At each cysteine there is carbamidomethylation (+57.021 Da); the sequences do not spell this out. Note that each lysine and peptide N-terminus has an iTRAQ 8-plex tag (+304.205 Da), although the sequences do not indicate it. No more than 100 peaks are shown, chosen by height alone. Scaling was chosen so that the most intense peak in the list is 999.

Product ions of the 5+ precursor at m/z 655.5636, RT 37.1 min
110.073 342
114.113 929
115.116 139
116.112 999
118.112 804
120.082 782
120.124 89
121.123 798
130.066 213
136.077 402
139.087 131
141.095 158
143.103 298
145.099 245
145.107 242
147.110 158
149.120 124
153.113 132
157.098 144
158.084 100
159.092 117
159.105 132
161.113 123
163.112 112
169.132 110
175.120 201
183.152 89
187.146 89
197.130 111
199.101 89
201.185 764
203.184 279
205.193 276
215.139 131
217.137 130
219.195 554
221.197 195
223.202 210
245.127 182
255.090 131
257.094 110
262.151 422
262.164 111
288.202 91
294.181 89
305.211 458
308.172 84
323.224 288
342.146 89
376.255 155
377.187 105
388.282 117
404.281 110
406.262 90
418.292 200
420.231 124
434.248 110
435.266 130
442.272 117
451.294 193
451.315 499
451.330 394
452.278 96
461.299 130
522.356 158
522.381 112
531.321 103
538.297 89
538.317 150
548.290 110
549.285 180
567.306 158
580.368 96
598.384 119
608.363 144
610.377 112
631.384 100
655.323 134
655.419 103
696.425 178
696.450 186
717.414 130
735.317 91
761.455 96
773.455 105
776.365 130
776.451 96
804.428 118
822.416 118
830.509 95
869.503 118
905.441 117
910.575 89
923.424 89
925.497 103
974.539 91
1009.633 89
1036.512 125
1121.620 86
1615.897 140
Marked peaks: 451.315 y1, 522.356 y2, 696.425 y4, 925.497 y6, 1121.620 y8, 434.248 b1, 549.285 b2, 923.424 b5, 1036.512 b6, 1615.897 b8, 905.441 b5-H2O, 406.262 a1, 159.092 Imm-W, 305.211 whole tag, 114.113 reporter ion, 115.116 reporter ion, 116.112 reporter ion, 118.112 reporter ion
Best match: EDSWTLFKPPPVFPVDNSSAK
Probability correct: 0.90
Elemental formula: C131[13C]21H233N34[15N]3O42
Theoretical neutral mass: 3272.7849 Da
Precursor mass error: -1.0 ppm
Bond coverage: 10 of 20
Protein match: Nuclear FMR1 interacting protein 2 (NUFIP2, A0ABI8AD32)
Position in protein: 340-360
Taxon: Felis catus
Observed mass: 3272.782 Da
Residues the ladder does not order: S3-T5, F7-K8, P9-F13, P14-V15, D16-N17

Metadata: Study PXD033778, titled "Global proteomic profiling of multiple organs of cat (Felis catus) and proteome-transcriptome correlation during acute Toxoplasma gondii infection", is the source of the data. Species: Felis catus. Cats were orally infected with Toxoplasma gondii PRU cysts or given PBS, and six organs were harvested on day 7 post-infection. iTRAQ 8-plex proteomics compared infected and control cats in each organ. The sample: time: 7 days post-infection. Proteolysis: trypsin. The spectra were recorded on TripleTOF 5600.